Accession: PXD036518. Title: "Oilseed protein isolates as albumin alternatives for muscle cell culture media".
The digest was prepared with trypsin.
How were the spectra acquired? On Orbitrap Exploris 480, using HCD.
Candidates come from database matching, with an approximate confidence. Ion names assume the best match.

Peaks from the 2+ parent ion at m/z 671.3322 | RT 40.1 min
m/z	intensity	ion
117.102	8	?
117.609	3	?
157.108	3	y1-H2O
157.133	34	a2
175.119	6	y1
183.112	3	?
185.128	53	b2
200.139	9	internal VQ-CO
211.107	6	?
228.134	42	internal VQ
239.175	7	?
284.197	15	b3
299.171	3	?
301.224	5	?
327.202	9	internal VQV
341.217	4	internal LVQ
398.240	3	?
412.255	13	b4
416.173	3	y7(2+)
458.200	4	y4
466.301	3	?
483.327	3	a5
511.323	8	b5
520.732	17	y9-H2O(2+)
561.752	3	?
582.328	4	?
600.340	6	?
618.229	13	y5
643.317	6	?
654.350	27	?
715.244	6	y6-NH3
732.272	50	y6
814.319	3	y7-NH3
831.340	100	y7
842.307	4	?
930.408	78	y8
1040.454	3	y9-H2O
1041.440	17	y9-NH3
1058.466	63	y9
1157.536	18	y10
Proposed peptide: ALVQVVNC[Carbamidomethyl]N[Ammonia-loss]GER
Match probability: 70%
Other contenders: something unlisted - 30%
Precursor neutral mass: 1340.650 Da